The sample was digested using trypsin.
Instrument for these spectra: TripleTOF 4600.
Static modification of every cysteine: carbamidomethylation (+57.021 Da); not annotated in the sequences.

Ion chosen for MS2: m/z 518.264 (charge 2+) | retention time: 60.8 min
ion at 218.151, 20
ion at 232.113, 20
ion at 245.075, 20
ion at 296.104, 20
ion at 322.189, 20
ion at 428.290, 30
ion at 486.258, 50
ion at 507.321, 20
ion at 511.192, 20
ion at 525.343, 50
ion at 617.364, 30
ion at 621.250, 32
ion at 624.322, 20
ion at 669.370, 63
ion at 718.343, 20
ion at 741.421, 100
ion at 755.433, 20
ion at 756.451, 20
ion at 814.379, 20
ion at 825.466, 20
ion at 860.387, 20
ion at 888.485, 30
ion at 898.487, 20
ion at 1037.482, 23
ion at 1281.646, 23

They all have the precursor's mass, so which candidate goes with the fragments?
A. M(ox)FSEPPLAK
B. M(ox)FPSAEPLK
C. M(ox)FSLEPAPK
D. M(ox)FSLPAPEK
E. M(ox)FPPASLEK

A; M(ox)FSEPPLAK.

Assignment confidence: 0.99
Peak identities: [(218.151, "y(2)"), (428.290, "y(4)"), (511.192, "b(4)"), (525.343, "y(5)"), (741.421, "y(7)"), (888.485, "y(8)")]